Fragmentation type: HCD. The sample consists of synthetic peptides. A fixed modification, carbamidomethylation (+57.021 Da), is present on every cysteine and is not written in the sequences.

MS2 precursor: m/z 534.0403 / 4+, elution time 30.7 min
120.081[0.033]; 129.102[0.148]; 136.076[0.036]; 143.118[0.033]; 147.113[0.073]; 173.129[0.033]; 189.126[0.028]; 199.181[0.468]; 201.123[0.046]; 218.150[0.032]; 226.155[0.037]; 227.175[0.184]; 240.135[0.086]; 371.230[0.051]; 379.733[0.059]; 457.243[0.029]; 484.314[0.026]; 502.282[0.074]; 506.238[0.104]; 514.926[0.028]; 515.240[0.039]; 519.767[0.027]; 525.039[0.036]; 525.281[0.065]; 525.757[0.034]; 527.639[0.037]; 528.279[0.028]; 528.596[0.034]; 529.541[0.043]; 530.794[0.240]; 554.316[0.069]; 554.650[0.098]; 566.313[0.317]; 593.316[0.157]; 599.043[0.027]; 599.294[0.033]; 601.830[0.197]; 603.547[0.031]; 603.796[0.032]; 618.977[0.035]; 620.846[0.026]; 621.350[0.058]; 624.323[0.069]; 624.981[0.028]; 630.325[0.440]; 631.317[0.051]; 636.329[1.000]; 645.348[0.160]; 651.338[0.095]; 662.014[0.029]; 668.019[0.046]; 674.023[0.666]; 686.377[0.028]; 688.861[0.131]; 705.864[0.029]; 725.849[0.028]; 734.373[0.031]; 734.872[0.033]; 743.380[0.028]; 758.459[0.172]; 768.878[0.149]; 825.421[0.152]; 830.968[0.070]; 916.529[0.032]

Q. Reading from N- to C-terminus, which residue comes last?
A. K = lysine.

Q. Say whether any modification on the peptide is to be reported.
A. No, there is none to report.

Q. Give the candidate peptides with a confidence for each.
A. LLEKLCSSAAGSSAPKPAFAK (0.99)

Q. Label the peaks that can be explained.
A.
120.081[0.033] [immonium F]; 129.102[0.148] [y1-18]; 136.076[0.036] [none]; 143.118[0.033] [none]; 147.113[0.073] [y1]; 173.129[0.033] [none]; 189.126[0.028] [none]; 199.181[0.468] [a2]; 201.123[0.046] [y2-17]; 218.150[0.032] [y2]; 226.155[0.037] [int PK]; 227.175[0.184] [b2]; 240.135[0.086] [none]; 371.230[0.051] [int LEK]; 379.733[0.059] [y7(2+)]; 457.243[0.029] [b8-18(2+)]; 484.314[0.026] [b4]; 502.282[0.074] [y10(2+)]; 506.238[0.104] [none]; 514.926[0.028] [none]; 515.240[0.039] [none]; 519.767[0.027] [none]; 525.039[0.036] [none]; 525.281[0.065] [none]; 525.757[0.034] [none]; 527.639[0.037] [none]; 528.279[0.028] [b10-18(2+)]; 528.596[0.034] [none]; 529.541[0.043] [parent-18(4+)]; 530.794[0.240] [y11(2+)]; 554.316[0.069] [none]; 554.650[0.098] [none]; 566.313[0.317] [y12(2+)]; 593.316[0.157] [y18(3+)]; 599.043[0.027] [none]; 599.294[0.033] [none]; 601.830[0.197] [y13(2+)]; 603.547[0.031] [none]; 603.796[0.032] [none]; 618.977[0.035] [none]; 620.846[0.026] [none]; 621.350[0.058] [none]; 624.323[0.069] [none]; 624.981[0.028] [none]; 630.325[0.440] [none]; 631.317[0.051] [none]; 636.329[1.000] [y19(3+)]; 645.348[0.160] [y14(2+)]; 651.338[0.095] [none]; 662.014[0.029] [none]; 668.019[0.046] [none]; 674.023[0.666] [y20(3+)]; 686.377[0.028] [none]; 688.861[0.131] [y15(2+)]; 705.864[0.029] [none]; 725.849[0.028] [none]; 734.373[0.031] [none]; 734.872[0.033] [none]; 743.380[0.028] [none]; 758.459[0.172] [y7]; 768.878[0.149] [y16(2+)]; 825.421[0.152] [y17(2+)]; 830.968[0.070] [none]; 916.529[0.032] [y9]

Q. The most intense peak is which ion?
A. That's y19(3+) at m/z 636.329, in other words the last 19 residues (EKLCSSAAGSSAPKPAFAK), charge 3+.

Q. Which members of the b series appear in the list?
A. b2 and b4.

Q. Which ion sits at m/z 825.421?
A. That's y17(2+) at m/z 825.421, in other words the last 17 residues (LCSSAAGSSAPKPAFAK), charge 2+.